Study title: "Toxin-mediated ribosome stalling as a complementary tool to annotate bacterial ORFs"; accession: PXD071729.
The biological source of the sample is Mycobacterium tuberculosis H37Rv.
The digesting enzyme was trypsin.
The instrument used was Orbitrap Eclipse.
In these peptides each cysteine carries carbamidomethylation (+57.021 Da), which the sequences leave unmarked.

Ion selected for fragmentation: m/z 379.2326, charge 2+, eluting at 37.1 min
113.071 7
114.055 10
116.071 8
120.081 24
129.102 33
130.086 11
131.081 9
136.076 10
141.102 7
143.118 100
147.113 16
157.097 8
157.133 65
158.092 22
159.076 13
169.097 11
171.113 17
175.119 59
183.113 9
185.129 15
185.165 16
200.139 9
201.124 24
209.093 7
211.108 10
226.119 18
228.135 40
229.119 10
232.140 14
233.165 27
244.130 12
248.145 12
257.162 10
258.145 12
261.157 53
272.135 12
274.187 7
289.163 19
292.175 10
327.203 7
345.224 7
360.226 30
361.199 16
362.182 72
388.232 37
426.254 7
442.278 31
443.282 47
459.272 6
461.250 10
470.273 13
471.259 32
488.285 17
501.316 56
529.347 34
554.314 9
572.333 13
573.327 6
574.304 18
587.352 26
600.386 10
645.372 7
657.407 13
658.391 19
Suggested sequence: GLVQVNK [strong] / VEGVVVR [very weak]
The evidence is split between these peptides.
Modified residues: none
Formula: C33H60N10O10
Precursor error: +1.7 ppm
Bonds covered: 5 of 6
Measured neutral mass: 756.451 Da
Residues whose order the peaks leave open: G1-L2
Peak assignments (top candidate): y1 at 147.113, y2 at 261.157, y3 at 360.226, y4 at 488.285, y5 at 587.352, b2 at 171.113, y1-H2O at 129.102, y1-NH3 at 130.086, y2-NH3 at 244.130, y4-H2O at 470.273, y4-NH3 at 471.259, a2 at 143.118, int. VQV at 327.203
Probable second peptide in the scan: TGVLVGGR, charge 2, m/z 379.73; its peaks: b2 at 159.076, y1 at 175.119, y2 at 232.140, b3 at 258.145, y3 at 289.163, y4 at 388.232, y5 at 501.316, y6 at 600.386, y7 at 657.407